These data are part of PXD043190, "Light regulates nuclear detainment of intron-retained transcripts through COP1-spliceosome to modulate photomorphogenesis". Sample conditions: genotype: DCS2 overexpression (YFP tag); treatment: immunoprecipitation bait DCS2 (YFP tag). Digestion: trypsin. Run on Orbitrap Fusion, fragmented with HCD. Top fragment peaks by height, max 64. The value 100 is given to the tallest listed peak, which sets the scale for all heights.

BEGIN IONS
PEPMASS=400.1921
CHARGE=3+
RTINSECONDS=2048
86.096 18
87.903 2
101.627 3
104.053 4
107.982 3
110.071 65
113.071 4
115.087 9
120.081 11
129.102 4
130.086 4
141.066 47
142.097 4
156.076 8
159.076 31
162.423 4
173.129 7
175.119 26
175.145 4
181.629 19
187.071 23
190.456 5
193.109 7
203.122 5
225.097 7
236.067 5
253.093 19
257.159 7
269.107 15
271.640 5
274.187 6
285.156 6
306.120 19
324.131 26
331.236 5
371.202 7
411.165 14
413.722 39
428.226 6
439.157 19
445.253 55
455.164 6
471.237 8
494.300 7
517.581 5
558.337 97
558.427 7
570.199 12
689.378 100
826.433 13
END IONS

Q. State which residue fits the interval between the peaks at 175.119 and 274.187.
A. The gap is 99.068, which matches valine (V), residue mass 99.068.

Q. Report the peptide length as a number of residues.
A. A total of 11 residues.

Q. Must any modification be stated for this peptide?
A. No, nothing to report.

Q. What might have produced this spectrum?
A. ADADHMLGNVR [99%]

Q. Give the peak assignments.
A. 86.096 (immonium L/I), 104.053 (immonium M), 110.071 (immonium H), 159.076 (a2), 175.119 (y1), 187.071 (b2), 225.097 (int DH-CO), 253.093 (int DH), 257.159 (y2-NH3), 269.107 (int HM), 274.187 (y2), 285.156 (int LGN), 324.131 (int ADH), 371.202 (y3-NH3), 413.722 (y7^2+), 428.226 (y4-NH3), 439.157 (int DADH), 445.253 (y4), 471.237 (y8^2+), 558.337 (y5), 689.378 (y6), 826.433 (y7)

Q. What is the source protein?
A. Conserved oligomeric Golgi complex subunit 4 (COG4, Q8L838), residues 86 to 96 (other genes whose proteins hold it: 2).